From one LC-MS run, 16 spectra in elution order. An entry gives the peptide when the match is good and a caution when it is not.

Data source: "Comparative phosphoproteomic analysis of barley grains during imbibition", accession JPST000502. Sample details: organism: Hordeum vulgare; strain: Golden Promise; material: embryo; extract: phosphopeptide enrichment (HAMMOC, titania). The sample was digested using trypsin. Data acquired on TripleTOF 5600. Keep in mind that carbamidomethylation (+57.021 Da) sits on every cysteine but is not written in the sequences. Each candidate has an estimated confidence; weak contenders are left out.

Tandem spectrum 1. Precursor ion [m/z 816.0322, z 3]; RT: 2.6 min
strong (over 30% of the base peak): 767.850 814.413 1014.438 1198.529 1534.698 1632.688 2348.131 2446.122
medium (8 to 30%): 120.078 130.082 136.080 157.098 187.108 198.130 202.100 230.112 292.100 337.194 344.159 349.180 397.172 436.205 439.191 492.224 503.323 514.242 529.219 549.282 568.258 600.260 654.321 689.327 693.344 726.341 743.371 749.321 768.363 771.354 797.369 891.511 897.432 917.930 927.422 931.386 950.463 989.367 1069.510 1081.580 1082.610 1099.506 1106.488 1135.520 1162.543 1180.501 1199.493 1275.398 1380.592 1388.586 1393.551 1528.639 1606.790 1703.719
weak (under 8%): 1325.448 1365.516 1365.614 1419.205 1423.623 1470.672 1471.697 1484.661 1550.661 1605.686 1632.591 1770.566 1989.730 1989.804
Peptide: VAANSAASAAPGLS(ph)PSSSM(ox)GSLSSDK, probability 90%
Modifications: phosphorylation on S14 and oxidation on M19; Chemical formula: C95H161N28O43PS; Precursor error: +0.7 ppm; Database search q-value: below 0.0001; Neutral mass: 2445.075 Da
Peak labels: 292.100 (internal-SM(ox)G); 344.159 (internal-AANS); 436.205 (y4); 549.282 (y5); 654.321 (b8-H2O); 693.344 (y7); 726.341 (b9-NH3); 743.371 (b9); 767.850 (y16-H3PO4(2+)); 797.369 (b10-NH3); 814.413 (b10); 917.930 (y20-H3PO4(2+)); 927.422 (y9); 931.386 (y19(2+)); 950.463 (b12-H2O); 1014.438 (y10); 1081.580 (b13); 1180.501 (y12-H2O); 1198.529 (y12); 1365.516 (y13); 1534.698 (y16-H3PO4); 1632.688 (y16); 1703.719 (y17)

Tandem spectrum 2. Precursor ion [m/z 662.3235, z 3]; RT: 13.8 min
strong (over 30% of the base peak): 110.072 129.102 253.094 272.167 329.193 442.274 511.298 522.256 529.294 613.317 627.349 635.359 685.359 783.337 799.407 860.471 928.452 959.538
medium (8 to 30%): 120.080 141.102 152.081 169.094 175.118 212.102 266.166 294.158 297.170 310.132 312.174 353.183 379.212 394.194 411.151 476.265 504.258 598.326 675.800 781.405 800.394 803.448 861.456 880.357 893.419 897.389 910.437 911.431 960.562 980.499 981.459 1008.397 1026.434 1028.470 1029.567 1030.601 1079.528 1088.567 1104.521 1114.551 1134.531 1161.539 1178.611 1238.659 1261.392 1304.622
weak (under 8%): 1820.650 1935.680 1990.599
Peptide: IVGHDIPAGVENSSS(ph)LGPR, probability 95%
Modifications: phosphorylation on S15; Chemical formula: C81H134N25O31P; Precursor error: +3.6 ppm; Neutral mass: 1983.949 Da
Peak labels: 110.072 (immonium H); 175.118 (y1); 253.094 (internal-HD); 272.167 (y2); 294.158 (internal-VGH); 329.193 (y3); 442.274 (y4); 504.258 (b5-H2O); 511.298 (y5-H3PO4); 598.326 (y6-H3PO4); 635.359 (b6); 675.800 (y13(2+)); 685.359 (y7-H3PO4); 783.337 (y7); 799.407 (y8-H3PO4); 803.448 (b8); 860.471 (b9); 880.357 (y8-NH3); 897.389 (y8); 928.452 (y9-H3PO4); 959.538 (b10); 1008.397 (y9-H2O); 1026.434 (y9); 1088.567 (b11)

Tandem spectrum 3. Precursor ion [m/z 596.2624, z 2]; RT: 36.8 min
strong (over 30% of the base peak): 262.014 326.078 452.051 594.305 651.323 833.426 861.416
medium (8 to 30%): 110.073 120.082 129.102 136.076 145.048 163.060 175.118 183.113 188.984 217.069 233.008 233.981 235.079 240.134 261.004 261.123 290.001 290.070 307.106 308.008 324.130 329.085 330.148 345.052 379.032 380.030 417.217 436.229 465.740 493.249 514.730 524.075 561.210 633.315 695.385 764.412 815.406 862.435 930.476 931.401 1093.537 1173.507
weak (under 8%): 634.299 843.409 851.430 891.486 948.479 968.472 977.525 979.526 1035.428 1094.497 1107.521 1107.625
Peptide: YPS(ph)LGTGGGFR, probability 99%
Modifications: phosphorylation on S3; Chemical formula: C50H75N14O18P; Precursor error: -1.6 ppm; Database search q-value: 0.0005; Neutral mass: 1190.510 Da
Peak labels: 120.082 (immonium F); 136.076 (immonium Y); 175.118 (y1); 261.123 (b2); 330.148 (b3-H3PO4); 417.217 (y9-H3PO4(2+)); 436.229 (y4); 465.740 (y10-H3PO4(2+)); 493.249 (y5); 514.730 (y10(2+)); 594.305 (y6); 633.315 (y7-H2O); 634.299 (y7-NH3); 651.323 (y7); 764.412 (y8); 833.426 (y9-H3PO4); 930.476 (y10-H3PO4); 931.401 (y9)

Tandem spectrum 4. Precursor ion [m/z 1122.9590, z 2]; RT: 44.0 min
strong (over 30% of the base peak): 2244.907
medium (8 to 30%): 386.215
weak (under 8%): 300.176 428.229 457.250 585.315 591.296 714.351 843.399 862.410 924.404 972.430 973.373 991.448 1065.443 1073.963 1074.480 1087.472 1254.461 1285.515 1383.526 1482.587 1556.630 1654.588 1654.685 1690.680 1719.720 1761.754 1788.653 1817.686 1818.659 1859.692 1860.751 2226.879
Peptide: LWQYGDVES(ph)DEEEQAPGGR, probability 99%
Modifications: phosphorylation on S9; Chemical formula: C92H134N25O39P; Precursor error: +1.2 ppm; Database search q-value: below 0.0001; Neutral mass: 2243.903 Da
Peak labels: 300.176 (b2); 386.215 (y4); 428.229 (b3); 457.250 (y5); 585.315 (y6); 591.296 (b4); 714.351 (y7); 843.399 (y8); 862.410 (b7); 924.404 (y17-H3PO4(2+)); 972.430 (y9); 973.373 (y17(2+)); 991.448 (b8); 1073.963 (prec-H3PO4(2+)); 1087.472 (y10); 1254.461 (y11); 1285.515 (y12-H3PO4); 1383.526 (y12); 1482.587 (y13); 1556.630 (y15-H3PO4); 1690.680 (b14-H3PO4); 1719.720 (y16-H3PO4); 1761.754 (b15-H3PO4); 1788.653 (b14); 1817.686 (y16); 1859.692 (b15); 2244.907 (prec)

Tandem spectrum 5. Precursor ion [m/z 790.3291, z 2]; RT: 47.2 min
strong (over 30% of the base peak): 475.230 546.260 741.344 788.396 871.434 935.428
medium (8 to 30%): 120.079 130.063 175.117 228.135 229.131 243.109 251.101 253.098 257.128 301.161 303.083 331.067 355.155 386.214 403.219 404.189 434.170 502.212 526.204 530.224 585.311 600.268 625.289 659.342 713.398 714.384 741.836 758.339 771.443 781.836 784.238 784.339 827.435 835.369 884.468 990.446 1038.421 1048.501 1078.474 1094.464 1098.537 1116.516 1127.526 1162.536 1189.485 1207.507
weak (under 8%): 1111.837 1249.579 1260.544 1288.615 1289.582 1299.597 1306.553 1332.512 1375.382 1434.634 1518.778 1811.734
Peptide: S(ph)YSNLM(ox)ELAAGGDR, probability 70% / SY(ph)SNLM(ox)ELAAGGDR, probability 25%
Neutral mass: 1578.644 Da
Peak labels (best match): 175.117 (y1); 228.135 (internal-NL); 251.101 (internal-YS); 331.067 (b2); 404.189 (y4); 434.170 (b4-H3PO4); 475.230 (y5); 546.260 (y6); 625.289 (y12(2+)); 659.342 (y7); 741.344 (prec-H3PO4(2+)); 788.396 (y8); 935.428 (y9); 1048.501 (y10); 1078.474 (b10-H3PO4); 1162.536 (y11); 1249.579 (y12)

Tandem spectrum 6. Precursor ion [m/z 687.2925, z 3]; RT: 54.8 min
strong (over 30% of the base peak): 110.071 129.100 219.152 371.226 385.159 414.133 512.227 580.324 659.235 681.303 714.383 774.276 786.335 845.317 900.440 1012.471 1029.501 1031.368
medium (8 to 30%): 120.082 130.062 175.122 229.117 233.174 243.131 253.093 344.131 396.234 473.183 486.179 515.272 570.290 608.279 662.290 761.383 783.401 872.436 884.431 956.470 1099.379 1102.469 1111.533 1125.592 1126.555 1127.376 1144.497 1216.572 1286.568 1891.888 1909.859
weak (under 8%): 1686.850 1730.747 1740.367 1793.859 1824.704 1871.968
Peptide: KIELDDWEDAADM(ox)ST(ph)PK, probability 70% / KIELDDWEDAADM(ox)S(ph)TPK, probability 20%
Neutral mass: 2058.856 Da
Peak labels (best match): 129.100 (y1-H2O); 371.226 (b3); 473.183 (internal-ELDD); 608.279 (b10(2+)); 659.235 (y5); 774.276 (y6); 845.317 (y7); 900.440 (b7); 1012.471 (b8-NH3); 1029.501 (b8); 1031.368 (y9); 1144.497 (b9); 1286.568 (b11)

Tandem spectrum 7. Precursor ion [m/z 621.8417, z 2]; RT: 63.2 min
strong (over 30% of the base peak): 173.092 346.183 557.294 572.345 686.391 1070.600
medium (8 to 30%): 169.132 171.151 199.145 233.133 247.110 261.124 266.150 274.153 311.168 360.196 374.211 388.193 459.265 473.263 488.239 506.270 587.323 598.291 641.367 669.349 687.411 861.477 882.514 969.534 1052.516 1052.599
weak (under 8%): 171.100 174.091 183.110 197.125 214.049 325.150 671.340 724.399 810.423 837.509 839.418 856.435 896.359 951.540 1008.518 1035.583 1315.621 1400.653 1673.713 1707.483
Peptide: RKSSLGGHCLK, probability 80%
Neutral mass: 1241.669 Da
Peak labels: 459.265 (b4); 557.294 (y4); 572.345 (b5); 671.340 (y6); 686.391 (b7)

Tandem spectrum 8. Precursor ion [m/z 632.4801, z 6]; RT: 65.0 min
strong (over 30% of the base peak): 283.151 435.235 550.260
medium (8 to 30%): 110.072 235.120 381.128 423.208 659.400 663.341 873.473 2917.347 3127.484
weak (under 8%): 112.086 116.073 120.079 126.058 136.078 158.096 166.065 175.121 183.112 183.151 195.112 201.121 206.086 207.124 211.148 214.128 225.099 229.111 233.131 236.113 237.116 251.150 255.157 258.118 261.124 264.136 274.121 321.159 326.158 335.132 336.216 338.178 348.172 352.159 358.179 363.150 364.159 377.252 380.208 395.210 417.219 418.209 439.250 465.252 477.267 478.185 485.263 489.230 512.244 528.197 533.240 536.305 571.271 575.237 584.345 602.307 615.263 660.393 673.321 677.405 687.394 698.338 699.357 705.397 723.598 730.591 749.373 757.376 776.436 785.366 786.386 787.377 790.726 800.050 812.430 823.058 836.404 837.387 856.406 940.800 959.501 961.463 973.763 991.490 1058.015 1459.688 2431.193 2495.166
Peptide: RGS(ph)PPPIPHENHM(ox)LPHLHVDHPPPMPLLDPYR, probability 70% / RGS(ph)PPPIPHENHMLPHLHVDHPPPM(ox)PLLDPYR, probability 20%
Neutral mass: 3788.837 Da
Peak labels (best match): 110.072 (immonium H); 112.086 (immonium R-NH3); 136.078 (immonium Y); 175.121 (y1); 195.112 (internal-PP); 207.124 (internal-PH-CO); 214.128 (b2); 233.131 (internal-M(ox)L-CO); 235.120 (internal-PH); 251.150 (internal-HL); 261.124 (internal-M(ox)L); 283.151 (b3-H3PO4); 321.159 (y2-NH3); 338.178 (y2); 352.159 (internal-HVD); 358.179 (internal-M(ox)LP); 364.159 (internal-PHE); 380.208 (b4-H3PO4); 381.128 (b3); 418.209 (y3-NH3); 423.208 (internal-PPPM); 435.235 (y3); 478.185 (b4); 485.263 (internal-PHLH); 489.230 (internal-LDPY); 533.240 (y4-NH3); 536.305 (internal-PLLDP); 550.260 (y4); 575.237 (b5); 615.263 (internal-PHENH); 663.341 (y5); 687.394 (b7-H3PO4); 699.357 (internal-PHLHVD); 757.376 (a7); 776.436 (y6); 785.366 (b7); 873.473 (y7); 2495.166 (b21); 2917.347 (b25); 3127.484 (b27)

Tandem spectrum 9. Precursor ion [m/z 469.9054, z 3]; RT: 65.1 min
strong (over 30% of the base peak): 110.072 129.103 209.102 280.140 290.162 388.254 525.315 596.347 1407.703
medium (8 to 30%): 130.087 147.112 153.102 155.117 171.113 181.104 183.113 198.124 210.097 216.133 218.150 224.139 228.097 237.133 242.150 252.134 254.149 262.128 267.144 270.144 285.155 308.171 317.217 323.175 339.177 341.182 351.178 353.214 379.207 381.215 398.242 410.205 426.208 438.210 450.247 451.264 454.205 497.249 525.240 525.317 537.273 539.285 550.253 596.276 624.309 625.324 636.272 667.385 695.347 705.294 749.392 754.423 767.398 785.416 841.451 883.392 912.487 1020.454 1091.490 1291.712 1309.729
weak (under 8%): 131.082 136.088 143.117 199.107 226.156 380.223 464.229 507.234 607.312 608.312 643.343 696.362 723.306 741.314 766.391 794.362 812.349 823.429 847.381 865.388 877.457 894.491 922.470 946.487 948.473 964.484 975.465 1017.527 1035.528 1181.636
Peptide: KSS(ph)LASSAAHAVAK, probability 95%
Modifications: phosphorylation on S3; Chemical formula: C56H99N18O22P; Precursor error: +1.8 ppm; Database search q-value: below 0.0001; Neutral mass: 1406.694 Da
Peak labels: 110.072 (immonium H); 129.103 (y1-H2O); 130.087 (y1-NH3); 147.112 (y1); 198.124 (b2-H2O); 199.107 (b2-NH3); 216.133 (b2); 218.150 (y2); 242.150 (internal-AVA); 280.140 (internal-AAH); 285.155 (b3-H3PO4); 290.162 (y6-NH3(2+)); 308.171 (internal-HAV); 317.217 (y3); 351.178 (internal-AAHA); 379.207 (internal-AHAV); 388.254 (y4); 398.242 (b4-H3PO4); 464.229 (prec-NH3(3+)); 525.315 (y5); 596.347 (y6); 636.272 (b6-H2O); 643.343 (b7-H3PO4); 667.385 (y7); 723.306 (b7-H2O); 741.314 (b7); 754.423 (y8); 785.416 (b9-H3PO4); 812.349 (b8); 823.429 (y9-H2O); 841.451 (y9); 865.388 (b9-H2O); 883.392 (b9); 894.491 (y10-H2O); 912.487 (y10); 922.470 (b10-H3PO4); 1020.454 (b10); 1091.490 (b11); 1181.636 (y13-H3PO4); 1407.703 (prec)

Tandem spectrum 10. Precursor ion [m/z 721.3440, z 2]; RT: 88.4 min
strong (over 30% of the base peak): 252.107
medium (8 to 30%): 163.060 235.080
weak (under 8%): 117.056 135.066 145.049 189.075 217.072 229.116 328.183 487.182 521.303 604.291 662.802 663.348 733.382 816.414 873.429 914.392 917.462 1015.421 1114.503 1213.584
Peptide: VEVVTT(ph)PDATTTK, probability 98%
Modifications: phosphorylation on T6; Chemical formula: C58H101N14O26P; Precursor error: -1.0 ppm; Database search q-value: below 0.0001; Neutral mass: 1440.673 Da
Peak labels: 229.116 (b2); 328.183 (b3); 521.303 (y5); 662.802 (y12-H2O(2+)); 733.382 (y7); 816.414 (y8-H3PO4); 914.392 (y8); 917.462 (y9-H3PO4); 1015.421 (y9); 1114.503 (y10); 1213.584 (y11)

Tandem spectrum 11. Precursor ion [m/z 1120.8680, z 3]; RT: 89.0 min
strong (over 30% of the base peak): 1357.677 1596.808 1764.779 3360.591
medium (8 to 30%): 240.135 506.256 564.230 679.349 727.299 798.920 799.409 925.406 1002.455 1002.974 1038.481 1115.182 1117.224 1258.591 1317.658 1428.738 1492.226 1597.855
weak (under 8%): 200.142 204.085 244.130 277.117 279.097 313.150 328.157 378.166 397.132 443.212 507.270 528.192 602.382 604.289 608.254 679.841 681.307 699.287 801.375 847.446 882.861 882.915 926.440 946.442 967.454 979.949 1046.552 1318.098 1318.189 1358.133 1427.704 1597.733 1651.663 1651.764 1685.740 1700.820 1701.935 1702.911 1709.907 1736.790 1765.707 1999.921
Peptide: DYVEGYPTEAHM(ox)ELLPAAPVDEAEDGSVLVK, probability 90%
Modifications: oxidation on M12; Chemical formula: C148H226N34O53S; Precursor error: +2.0 ppm; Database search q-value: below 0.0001; Neutral mass: 3359.582 Da
Peak labels: 240.135 (internal-PAA); 244.130 (internal-GSV); 279.097 (b2); 378.166 (b3); 564.230 (b5); 602.382 (y6); 679.349 (y13(2+)); 727.299 (b6); 798.920 (y16(2+)); 925.406 (b8); 1002.455 (b18(2+)); 1046.552 (y10); 1115.182 (prec-NH3(3+)); 1317.658 (y25(2+)); 1357.677 (y13); 1427.704 (y27(2+)); 1428.738 (y14); 1492.226 (y28(2+)); 1596.808 (y16); 1651.663 (b14); 1709.907 (y17); 1736.790 (a15); 1764.779 (b15); 3360.591 (prec)

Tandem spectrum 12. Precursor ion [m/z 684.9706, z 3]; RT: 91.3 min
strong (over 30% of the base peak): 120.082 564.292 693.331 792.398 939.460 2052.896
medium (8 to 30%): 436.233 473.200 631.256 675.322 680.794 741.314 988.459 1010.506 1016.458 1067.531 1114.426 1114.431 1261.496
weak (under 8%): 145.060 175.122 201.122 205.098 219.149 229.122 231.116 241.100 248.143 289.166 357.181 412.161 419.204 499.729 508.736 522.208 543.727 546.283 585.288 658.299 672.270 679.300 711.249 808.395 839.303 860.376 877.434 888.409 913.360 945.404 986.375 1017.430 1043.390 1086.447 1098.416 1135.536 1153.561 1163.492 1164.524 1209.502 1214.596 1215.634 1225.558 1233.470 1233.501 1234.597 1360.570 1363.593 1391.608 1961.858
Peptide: SNS(ph)GREQFGAFVEQFNR, probability 60% / S(ph)NSGREQFGAFVEQFNR, probability 40%
Neutral mass: 2051.890 Da
Peak labels (best match): 120.082 (immonium F); 175.122 (y1); 205.098 (internal-FG); 289.166 (y2); 419.204 (y3-NH3); 436.233 (y3); 508.736 (b10-H3PO4(2+)); 522.208 (b9(2+)); 546.283 (y4-H2O); 564.292 (y4); 631.256 (b11(2+)); 672.270 (b12-NH3(2+)); 675.322 (y5-H2O); 679.300 (prec-NH3(3+)); 680.794 (b12(2+)); 693.331 (y5); 711.249 (b6); 741.314 (b7-H3PO4); 792.398 (y6); 839.303 (b7); 877.434 (y15-H3PO4(2+)); 888.409 (b8-H3PO4); 939.460 (y7); 945.404 (b9-H3PO4); 986.375 (b8); 1010.506 (y8); 1016.458 (b10-H3PO4); 1043.390 (b9); 1067.531 (y9); 1114.431 (b10); 1214.596 (y10); 1233.501 (a11); 1261.496 (b11); 1360.570 (b12); 1391.608 (b13-H3PO4); 2052.896 (prec)

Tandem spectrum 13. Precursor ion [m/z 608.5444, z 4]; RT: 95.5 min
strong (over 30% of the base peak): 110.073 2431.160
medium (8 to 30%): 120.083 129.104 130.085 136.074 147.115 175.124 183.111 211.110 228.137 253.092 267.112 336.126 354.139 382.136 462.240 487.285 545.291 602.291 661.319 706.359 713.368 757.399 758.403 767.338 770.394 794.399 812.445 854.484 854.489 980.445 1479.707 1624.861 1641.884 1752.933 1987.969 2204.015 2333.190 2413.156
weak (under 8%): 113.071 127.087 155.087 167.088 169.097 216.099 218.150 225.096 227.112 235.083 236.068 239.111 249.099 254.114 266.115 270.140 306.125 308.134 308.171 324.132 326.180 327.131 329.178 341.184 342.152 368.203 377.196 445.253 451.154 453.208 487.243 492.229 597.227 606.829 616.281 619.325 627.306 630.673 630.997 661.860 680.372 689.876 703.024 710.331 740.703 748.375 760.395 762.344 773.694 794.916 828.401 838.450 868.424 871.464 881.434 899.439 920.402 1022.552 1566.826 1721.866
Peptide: LNTDHEGPFGSRVS(ph)PNRPATAK, probability 80% / LNTDHEGPFGS(ph)RVSPNRPATAK, probability 20%
Neutral mass: 2430.148 Da
Peak labels (best match): 110.073 (immonium H); 120.083 (immonium F); 129.104 (y1-H2O); 130.085 (y1-NH3); 147.115 (y1); 211.110 (b2-NH3); 218.150 (y2); 228.137 (b2); 324.132 (internal-HEG); 329.178 (b3); 341.184 (internal-PATA); 354.139 (internal-TDH); 368.203 (internal-PNR); 382.136 (internal-DHE); 487.285 (y5); 661.860 (y13-H3PO4(2+)); 762.344 (b21(3+)); 767.338 (b7); 812.445 (y16-H3PO4(2+)); 854.484 (y8); 1479.707 (b14-H3PO4); 1566.826 (y15-H3PO4); 1721.866 (y16); 1752.933 (y17-H3PO4); 1987.969 (y18); 2204.015 (y20); 2431.160 (prec)

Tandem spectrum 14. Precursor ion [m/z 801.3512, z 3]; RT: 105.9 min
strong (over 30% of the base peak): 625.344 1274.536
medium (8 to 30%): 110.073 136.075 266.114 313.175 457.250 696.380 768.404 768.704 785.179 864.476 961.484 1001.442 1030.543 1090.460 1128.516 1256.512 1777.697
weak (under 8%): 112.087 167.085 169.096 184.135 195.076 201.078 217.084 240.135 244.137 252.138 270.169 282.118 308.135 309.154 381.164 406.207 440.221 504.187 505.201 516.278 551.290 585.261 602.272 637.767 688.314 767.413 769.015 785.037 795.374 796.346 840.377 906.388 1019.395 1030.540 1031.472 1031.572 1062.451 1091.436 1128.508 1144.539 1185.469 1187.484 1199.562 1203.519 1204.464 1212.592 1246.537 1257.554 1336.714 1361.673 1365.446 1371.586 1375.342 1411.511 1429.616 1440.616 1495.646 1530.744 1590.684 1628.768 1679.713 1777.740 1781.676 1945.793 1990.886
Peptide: SPHSGFSTAESDAPS(ph)PAAPAPGQR, probability 90%
Modifications: phosphorylation on S15; Chemical formula: C98H149N30O39P; Precursor error: -0.8 ppm; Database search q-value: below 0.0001; Neutral mass: 2401.032 Da
Peak labels: 110.073 (immonium H); 112.087 (immonium R-NH3); 217.084 (internal-ES); 240.135 (internal-PAA); 313.175 (y6(2+)); 440.221 (y4-NH3); 457.250 (y4); 504.187 (internal-PS(ph)PAA); 551.290 (y12-H3PO4(2+)); 625.344 (y6); 637.767 (b13(2+)); 696.380 (y7); 767.413 (y8); 768.704 (prec-H3PO4(3+)); 840.377 (b18-H3PO4(2+)); 864.476 (y9); 1001.442 (b10); 1030.543 (y11-H3PO4); 1031.472 (y10); 1128.516 (y11); 1185.469 (b12-H2O); 1199.562 (y12); 1246.537 (a13); 1256.512 (b13-H2O); 1274.536 (b13); 1371.586 (b14); 1440.616 (b15-H3PO4); 1679.713 (b18-H3PO4); 1777.697 (b18); 1945.793 (b20)

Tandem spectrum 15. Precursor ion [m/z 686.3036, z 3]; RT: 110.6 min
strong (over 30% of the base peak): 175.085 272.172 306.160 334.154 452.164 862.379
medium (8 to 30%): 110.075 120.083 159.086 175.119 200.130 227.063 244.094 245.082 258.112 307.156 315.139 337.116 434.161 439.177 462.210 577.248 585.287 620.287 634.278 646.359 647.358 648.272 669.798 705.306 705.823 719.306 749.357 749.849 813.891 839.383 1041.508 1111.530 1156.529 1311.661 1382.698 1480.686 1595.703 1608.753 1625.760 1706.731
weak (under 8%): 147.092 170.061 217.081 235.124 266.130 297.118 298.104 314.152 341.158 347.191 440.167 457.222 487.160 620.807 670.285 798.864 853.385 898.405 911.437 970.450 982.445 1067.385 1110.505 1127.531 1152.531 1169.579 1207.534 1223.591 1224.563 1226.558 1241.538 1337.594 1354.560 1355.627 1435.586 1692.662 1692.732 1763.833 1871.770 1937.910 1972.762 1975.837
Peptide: FWQDAAAGANASQSGRS(ph)PR, probability 95%
Modifications: phosphorylation on S17; Chemical formula: C83H126N29O31P; Precursor error: -1.1 ppm; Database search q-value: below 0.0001; Neutral mass: 2055.889 Da
Peak labels: 120.083 (immonium F); 175.119 (y1); 244.094 (internal-QD); 272.172 (y2); 306.160 (a2); 334.154 (b2); 439.177 (y3); 462.210 (b3); 577.248 (b4); 585.287 (y12-H3PO4(2+)); 620.807 (y13-H3PO4(2+)); 634.278 (y12(2+)); 648.272 (b5); 669.798 (y13(2+)); 705.306 (y14(2+)); 719.306 (b6); 749.357 (y16-H3PO4(2+)); 853.385 (y17-H2O(2+)); 862.379 (y17(2+)); 1041.508 (y10-H3PO4); 1169.579 (y12-H3PO4); 1311.661 (y14-H3PO4); 1382.698 (y15-H3PO4); 1480.686 (y15); 1595.703 (y16); 1625.760 (y17-H3PO4); 1706.731 (y17-NH3)

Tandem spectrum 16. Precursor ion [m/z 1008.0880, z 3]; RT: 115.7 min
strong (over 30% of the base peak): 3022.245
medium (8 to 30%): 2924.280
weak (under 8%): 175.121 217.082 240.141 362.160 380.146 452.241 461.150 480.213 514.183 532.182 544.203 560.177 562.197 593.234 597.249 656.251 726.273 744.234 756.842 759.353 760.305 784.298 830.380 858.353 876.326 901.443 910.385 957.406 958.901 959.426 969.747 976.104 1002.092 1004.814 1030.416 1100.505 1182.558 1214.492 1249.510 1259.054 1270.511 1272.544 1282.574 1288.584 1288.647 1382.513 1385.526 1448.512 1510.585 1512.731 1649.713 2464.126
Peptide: SEEDTYGS(ph)GYGRKPQQEEAAYGSGYGR, probability 40% / SEEDTY(ph)GSGYGRKPQQEEAAYGSGYGR, probability 30% / SEEDTYGSGY(ph)GRKPQQEEAAYGSGYGR, probability 15%
Neutral mass: 3021.242 Da
Peak labels (best match): 175.121 (y1); 217.082 (b2); 461.150 (b4); 562.197 (b5); 756.842 (y14(2+)); 759.353 (y7); 830.380 (y8); 1002.092 (prec-H2O(3+)); 1100.505 (y21-H3PO4(2+)); 1270.511 (y12-NH3); 1272.544 (y23-H2O(2+)); 1382.513 (b12); 1510.585 (b13); 2464.126 (y23-H3PO4); 3022.245 (prec)